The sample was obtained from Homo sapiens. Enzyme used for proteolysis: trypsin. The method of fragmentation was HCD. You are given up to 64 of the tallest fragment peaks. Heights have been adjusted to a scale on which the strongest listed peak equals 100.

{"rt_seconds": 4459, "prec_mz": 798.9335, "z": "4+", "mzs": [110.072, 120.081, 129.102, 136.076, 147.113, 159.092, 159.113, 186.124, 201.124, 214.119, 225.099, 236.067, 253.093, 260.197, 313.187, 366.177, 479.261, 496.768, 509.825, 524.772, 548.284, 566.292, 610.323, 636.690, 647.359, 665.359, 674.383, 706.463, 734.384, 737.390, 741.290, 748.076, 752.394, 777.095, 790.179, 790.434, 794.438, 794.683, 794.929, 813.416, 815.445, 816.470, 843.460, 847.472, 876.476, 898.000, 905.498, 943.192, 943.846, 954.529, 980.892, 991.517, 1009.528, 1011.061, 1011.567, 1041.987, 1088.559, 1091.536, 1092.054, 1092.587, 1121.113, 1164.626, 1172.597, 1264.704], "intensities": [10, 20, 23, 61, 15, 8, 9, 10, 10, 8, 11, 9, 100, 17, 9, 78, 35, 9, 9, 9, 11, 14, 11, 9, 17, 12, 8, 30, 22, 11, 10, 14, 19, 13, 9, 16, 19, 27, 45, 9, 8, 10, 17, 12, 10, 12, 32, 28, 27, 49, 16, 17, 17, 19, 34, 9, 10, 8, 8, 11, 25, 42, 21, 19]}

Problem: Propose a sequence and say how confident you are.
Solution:
1. DHLLSVSLSGYINYLDRNNPSKPLHVIK | high

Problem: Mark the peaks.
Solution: 253.093 b2 | 366.177 b3 | 136.076 immonium Y | 954.529 y16++ | 794.929 precursor-NH3++++ iso1 | 1164.626 y20++ | 479.261 b4 | 1011.567 y17++ iso1 | 905.498 y24+++ | 706.463 y6 | 943.192 y25+++ | 794.683 precursor-NH3++++ | 1121.113 y19++ | 129.102 y1-H2O | 734.384 b7-H2O | 1172.597 b11 | 1011.061 y17++ | 752.394 b7 | 794.438 precursor-H2O++++ | 1009.528 b10 | 991.517 b10-H2O | 260.197 y2 | 843.460 y22+++ | 647.359 b6-H2O | 980.892 y26+++ | 147.113 y1 | 566.292 b5 | 847.472 b8-H2O | 665.359 b6 | 548.284 b5-H2O | 225.099 a2 | 110.072 immonium H | 876.476 y23+++ | 201.124 int LS | 313.187 int PSK | 509.825 y9++ | 636.690 y16+++ | 674.383 y17+++

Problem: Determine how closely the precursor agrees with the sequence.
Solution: Referenced to the computed m/z of 798.9346, the error is -1.3 ppm.

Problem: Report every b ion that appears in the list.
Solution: b2, b3, b4, b5, b6, b7, b10 and b11.